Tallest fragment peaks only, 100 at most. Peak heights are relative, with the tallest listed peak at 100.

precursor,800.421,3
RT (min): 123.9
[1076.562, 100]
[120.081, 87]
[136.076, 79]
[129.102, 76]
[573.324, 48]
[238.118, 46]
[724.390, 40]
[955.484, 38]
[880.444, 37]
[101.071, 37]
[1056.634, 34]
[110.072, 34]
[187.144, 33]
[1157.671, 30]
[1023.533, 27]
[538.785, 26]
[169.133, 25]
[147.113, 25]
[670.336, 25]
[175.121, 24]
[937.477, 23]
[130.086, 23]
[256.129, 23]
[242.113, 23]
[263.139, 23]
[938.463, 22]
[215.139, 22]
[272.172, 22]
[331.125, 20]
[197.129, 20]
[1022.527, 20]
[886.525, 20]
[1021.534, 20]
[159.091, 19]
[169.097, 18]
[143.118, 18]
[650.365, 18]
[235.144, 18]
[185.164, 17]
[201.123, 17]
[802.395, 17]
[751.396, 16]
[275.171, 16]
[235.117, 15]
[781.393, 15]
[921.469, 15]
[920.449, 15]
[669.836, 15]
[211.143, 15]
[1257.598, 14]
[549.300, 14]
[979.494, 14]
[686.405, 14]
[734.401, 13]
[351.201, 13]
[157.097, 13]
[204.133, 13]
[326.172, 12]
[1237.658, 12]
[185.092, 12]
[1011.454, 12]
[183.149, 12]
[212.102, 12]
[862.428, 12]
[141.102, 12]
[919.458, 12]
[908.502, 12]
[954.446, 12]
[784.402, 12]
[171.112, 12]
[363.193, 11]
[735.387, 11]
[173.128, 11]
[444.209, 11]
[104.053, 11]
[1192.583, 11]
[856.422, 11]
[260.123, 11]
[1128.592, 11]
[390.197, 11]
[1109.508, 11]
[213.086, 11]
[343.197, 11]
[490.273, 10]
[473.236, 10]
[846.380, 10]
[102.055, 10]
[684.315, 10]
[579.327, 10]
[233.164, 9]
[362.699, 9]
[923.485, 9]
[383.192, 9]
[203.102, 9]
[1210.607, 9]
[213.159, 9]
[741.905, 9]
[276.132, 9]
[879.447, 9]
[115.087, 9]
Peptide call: ASGPGLNTTGVPASLPVEFTID[+57.0215]AK (prob. 0.30)
Precursor neutral mass: 2398.241 Da
Fragment annotation:
| m/z | ion |
|---|---|
| 102.055 | immonium E |
| 120.081 | immonium F |
| 129.102 | y1-H2O |
| 130.086 | y1-NH3 |
| 147.113 | y1 |
| 201.123 | y2-NH3 |
| 212.102 | internal GPG |
| 238.118 | internal PAS-H2O |
| 242.113 | internal SGP |
| 256.129 | internal PAS |
| 260.123 | internal TTG |
| 326.172 | internal PVE |
| 390.197 | y3 |
| 473.236 | internal PVEF |
| 538.785 | y9 2+ |
| 751.396 | y6 |
| 781.393 | b9-H2O |
| 856.422 | b10 |
| 862.428 | y7-H2O |
| 880.444 | y7 |
| 937.477 | b11-H2O |
| 938.463 | b11-NH3 |
| 955.484 | b11 |
| 1076.562 | y9 |
| 1192.583 | b14-H2O |
| 1210.607 | b14 |

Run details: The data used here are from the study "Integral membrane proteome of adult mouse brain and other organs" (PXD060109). Species sampled: Mus musculus. Enzymatic digestion was performed using trypsin.